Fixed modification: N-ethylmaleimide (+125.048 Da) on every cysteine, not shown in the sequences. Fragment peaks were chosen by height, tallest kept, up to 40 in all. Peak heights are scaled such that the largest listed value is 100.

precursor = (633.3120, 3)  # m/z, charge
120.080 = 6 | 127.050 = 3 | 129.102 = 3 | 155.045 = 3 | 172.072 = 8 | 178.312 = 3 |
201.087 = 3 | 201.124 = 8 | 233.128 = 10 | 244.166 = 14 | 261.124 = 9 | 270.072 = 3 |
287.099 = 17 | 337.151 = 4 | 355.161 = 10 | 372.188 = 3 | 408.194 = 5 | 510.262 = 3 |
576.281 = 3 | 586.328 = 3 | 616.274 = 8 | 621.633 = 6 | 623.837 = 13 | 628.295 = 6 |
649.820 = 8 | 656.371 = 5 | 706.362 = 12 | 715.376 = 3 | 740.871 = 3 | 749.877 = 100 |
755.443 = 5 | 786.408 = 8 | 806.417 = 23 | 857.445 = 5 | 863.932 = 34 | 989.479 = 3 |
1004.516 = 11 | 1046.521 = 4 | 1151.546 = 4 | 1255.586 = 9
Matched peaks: y2+ (244.166), y4+ (510.262), y10++ (649.820), y11++ (706.362), y12++ (749.877), y13++ (806.417), y14++ (863.932), b2+ (172.072), b3+ (287.099), y1-H2O+ (129.102), y12-H2O++ (740.871), b2-NH3+ (155.045), b3-NH3+ (270.072), internal IS (201.124), imm F (120.080)
Call: GNDISIRPQMFEHEPK
Posterior probability: 90%
Mods: none
Molecular formula: C82H128N24O26S
Mass error: -0.6 ppm
Backbone bonds with an ion: 7 of 15
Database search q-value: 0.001
Order taken from the database: G1-N2, R7-E12, H13-E14, P15-K16

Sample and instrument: Organisms in this study: Yarrowia lipolytica and Rhodotorula toruloides. Sample details: strain: IFO0880; material: cells; method: label-free data-dependent acquisition, Orbitrap Fusion Lumos. The protease here was trypsin. Precursors were fragmented using HCD.